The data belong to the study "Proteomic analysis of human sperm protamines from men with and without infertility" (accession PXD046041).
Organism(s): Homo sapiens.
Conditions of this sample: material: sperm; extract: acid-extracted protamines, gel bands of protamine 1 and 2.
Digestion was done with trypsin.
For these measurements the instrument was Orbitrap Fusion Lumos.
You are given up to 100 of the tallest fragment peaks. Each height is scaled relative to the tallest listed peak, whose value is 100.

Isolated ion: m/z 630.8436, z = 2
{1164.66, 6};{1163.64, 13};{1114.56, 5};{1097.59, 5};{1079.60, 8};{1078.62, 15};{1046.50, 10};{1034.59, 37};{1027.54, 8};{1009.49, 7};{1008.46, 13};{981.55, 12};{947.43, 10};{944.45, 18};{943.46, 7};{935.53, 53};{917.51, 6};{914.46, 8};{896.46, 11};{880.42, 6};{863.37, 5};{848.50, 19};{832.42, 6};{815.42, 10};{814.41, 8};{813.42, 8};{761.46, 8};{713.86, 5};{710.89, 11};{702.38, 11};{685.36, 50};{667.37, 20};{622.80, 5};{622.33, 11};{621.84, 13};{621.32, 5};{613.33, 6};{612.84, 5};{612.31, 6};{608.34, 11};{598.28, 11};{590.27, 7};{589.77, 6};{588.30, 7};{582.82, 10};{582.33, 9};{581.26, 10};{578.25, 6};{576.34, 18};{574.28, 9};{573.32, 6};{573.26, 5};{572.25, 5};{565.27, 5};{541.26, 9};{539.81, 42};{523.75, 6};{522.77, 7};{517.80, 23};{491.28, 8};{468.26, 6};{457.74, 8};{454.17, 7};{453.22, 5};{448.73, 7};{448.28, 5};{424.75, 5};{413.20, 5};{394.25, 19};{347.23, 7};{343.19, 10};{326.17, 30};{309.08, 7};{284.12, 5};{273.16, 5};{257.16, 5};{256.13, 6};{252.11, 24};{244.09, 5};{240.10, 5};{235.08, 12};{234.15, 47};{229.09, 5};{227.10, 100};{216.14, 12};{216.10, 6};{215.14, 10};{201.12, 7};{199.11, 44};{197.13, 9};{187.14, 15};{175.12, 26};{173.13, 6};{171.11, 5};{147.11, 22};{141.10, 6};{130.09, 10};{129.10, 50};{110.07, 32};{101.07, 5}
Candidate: PEVSSK(cam)GATISK
Confidence: 75%
Runners-up: something else, probability 25%
Observed mass: 1259.673 Da
Matched peaks: {"y_1": 147.11, "y_2": 234.15, "y_3": 347.23, "y_4": 448.28, "y_6": 576.34, "y_7": 761.46, "y_8": 848.50, "y_8(2+)": 424.75, "y_9": 935.53, "y_9(2+)": 468.26, "y_10": 1034.59, "y_10(2+)": 517.80, "y_11": 1163.64, "y_11(2+)": 582.33, "b_2": 227.10, "b_3": 326.17, "b_4": 413.20, "b_6": 685.36, "b_8": 813.42, "b_9": 914.46, "b_9(2+)": 457.74, "b_10": 1027.54, "b_11": 1114.56, "y_1-H2O": 129.10, "y_1-NH3": 130.09, "y_2-H2O": 216.14, "y_9-H2O": 917.51, "y_11-H2O(2+)": 573.32, "b_9-H2O": 896.46, "b_9-H2O(2+)": 448.73, "a_2": 199.11, "precursor-H2O(2+)": 621.84, "precursor-NH3(2+)": 622.33, "int. IS-CO": 173.13, "int. TI-CO": 187.14, "int. TI-H2O": 197.13, "int. IS": 201.12, "int. TI": 215.14, "int. SK(cam)": 273.16, "y_11(2+)+i": 582.82}